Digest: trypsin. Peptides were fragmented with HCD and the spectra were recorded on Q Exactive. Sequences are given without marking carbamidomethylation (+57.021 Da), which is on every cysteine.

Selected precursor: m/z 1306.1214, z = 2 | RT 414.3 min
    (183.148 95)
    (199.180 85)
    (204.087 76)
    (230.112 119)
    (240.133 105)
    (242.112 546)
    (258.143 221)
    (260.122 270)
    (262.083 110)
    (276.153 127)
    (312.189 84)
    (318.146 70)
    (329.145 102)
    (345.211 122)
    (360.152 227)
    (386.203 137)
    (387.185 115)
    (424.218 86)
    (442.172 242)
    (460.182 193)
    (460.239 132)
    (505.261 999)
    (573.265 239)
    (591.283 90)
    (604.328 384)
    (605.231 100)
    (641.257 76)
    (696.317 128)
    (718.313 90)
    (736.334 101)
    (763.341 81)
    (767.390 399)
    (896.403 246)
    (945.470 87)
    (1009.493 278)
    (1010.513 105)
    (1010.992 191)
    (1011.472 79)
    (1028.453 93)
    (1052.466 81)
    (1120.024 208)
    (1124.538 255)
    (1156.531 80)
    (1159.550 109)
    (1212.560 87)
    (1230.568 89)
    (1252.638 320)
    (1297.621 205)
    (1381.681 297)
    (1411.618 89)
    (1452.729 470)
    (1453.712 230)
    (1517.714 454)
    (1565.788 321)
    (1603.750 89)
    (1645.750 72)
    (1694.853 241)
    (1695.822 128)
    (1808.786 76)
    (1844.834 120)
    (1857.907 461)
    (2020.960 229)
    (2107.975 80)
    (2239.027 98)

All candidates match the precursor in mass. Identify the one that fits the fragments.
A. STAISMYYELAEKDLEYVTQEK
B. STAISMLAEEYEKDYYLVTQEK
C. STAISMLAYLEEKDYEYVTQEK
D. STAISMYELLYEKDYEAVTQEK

Final answer: A, STAISMYYELAEKDLEYVTQEK. Matched b and y ions: 21 for A, 11 for B, 12 for C and 11 for D.

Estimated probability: 90%
Annotated peaks: 276.153 y2, 505.261 y4, 604.328 y5, 767.390 y6, 1124.538 y9, 1252.638 y10, 1381.681 y11, 1452.729 y12, 1565.788 y13, 1694.853 y14, 1857.907 y15, 2020.960 y16, 1010.992 y16++, 2239.027 y18, 1120.024 y18++, 260.122 b3, 460.239 b5, 591.283 b6, 1159.550 b10, 1230.568 b11, 1844.834 b16, 258.143 y2-H2O, 386.203 y3-H2O, 387.185 y3-NH3, 242.112 b3-H2O, 573.265 b6-H2O, 736.334 b7-H2O, 1028.453 b9-H2O, 1212.560 b11-H2O, 1297.621 p-NH3++, 230.112 internal TQ